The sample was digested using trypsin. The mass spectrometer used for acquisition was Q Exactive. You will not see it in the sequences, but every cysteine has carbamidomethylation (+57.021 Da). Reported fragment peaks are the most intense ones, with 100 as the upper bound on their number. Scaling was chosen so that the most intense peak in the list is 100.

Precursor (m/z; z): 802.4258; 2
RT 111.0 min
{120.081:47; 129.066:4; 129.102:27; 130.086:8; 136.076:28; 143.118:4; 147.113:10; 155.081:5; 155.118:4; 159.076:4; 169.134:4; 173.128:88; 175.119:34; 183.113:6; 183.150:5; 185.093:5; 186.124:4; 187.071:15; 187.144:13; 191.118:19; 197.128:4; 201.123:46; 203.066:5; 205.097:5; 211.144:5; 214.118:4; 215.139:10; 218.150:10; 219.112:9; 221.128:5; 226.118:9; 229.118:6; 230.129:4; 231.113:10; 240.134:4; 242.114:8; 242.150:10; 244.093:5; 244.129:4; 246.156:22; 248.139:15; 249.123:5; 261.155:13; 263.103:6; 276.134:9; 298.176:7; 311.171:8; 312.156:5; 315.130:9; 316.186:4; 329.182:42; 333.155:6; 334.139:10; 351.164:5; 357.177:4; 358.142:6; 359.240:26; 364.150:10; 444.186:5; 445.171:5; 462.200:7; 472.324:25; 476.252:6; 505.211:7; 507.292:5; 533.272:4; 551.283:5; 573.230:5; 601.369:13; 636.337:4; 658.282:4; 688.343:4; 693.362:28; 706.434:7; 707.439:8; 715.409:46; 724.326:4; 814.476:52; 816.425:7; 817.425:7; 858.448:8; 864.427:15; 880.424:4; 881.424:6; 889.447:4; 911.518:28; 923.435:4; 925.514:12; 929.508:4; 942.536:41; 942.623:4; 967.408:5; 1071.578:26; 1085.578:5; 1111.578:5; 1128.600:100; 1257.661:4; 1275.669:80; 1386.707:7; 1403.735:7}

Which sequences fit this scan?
{"SLQFGEQVNEILAR": "very high"}

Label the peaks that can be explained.
120.08 (imm(F)), 159.08 (internal GE-CO), 173.13 (a2+), 175.12 (y1+), 183.11 (b2-H2O+), 186.12 (internal VN-CO), 187.07 (internal GE), 201.12 (b2+), 205.10 (internal FG), 214.12 (internal VN), 242.15 (internal LQ), 244.09 (internal NE), 246.16 (y2+), 248.14 (internal QF-CO), 276.13 (internal QF), 311.17 (b3-H2O+), 312.16 (b3-NH3+), 315.13 (internal GEQ), 329.18 (b3+), 333.16 (internal QFG), 334.14 (internal FGE), 357.18 (internal EQV), 359.24 (y3+), 462.20 (internal QFGE), 472.32 (y4+), 476.25 (b4+), 533.27 (b5+), 601.37 (y5+), 693.36 (y12-H2O++), 715.41 (y6+), 814.48 (y7+), 889.45 (b8+), 925.51 (y8-NH3+), 942.54 (y8+), 1071.58 (y9+), 1111.58 (y10-NH3+), 1128.60 (y10+), 1257.66 (y11-H2O+), 1275.67 (y11+), 1386.71 (y12-NH3+), 1403.74 (y12+)

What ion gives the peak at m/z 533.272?
For m/z 533.272, the assignment is b5+: the first 5 residues (SLQFG), charge 1+.

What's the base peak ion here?
The peak at m/z 1128.600 is the ion y10+, which here means the last 10 residues (GEQVNEILAR), charge 1+.

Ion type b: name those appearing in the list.
b2, b3, b4, b5 and b8.